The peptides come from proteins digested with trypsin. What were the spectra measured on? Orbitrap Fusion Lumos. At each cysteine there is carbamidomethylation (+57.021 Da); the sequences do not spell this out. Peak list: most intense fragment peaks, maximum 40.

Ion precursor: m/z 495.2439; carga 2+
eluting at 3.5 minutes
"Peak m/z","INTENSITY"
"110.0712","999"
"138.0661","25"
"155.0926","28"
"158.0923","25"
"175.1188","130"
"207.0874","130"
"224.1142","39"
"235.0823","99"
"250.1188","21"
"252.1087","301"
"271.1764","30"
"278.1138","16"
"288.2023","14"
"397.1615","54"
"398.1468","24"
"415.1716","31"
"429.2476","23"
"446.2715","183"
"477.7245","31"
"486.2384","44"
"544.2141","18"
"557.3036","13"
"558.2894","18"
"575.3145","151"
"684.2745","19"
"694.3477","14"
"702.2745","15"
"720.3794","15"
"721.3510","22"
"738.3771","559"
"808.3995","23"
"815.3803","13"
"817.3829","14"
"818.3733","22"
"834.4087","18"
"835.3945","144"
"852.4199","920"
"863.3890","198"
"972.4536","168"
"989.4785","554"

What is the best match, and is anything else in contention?
HNYEGTLR
Estimated probability: 99%

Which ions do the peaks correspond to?
ion	m/z
immonium H	110.07
y1-NH3	158.09
y1	175.12
a2	224.11
b2-NH3	235.08
int. NY-CO	250.12
b2	252.11
y2-NH3	271.18
int. NY	278.11
y2	288.20
b3-H2O	397.16
b3-NH3	398.15
b3	415.17
y4-NH3	429.25
y4	446.27
precursor-H2O(2+)	486.24
b4	544.21
y5-H2O	557.30
y5-NH3	558.29
y5	575.31
b6-H2O	684.27
y6-NH3	721.35
y6	738.38
y7-H2O	834.41
y7-NH3	835.39
y7	852.42
precursor	989.48

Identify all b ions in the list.
b2, b3 and b4.

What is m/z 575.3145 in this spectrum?
The signal at m/z 575.3145 corresponds to y5, namely the last 5 residues (EGTLR), charge 1+.

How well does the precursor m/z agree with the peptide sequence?
A theoretical m/z of 495.2436 puts the error at +0.6 ppm.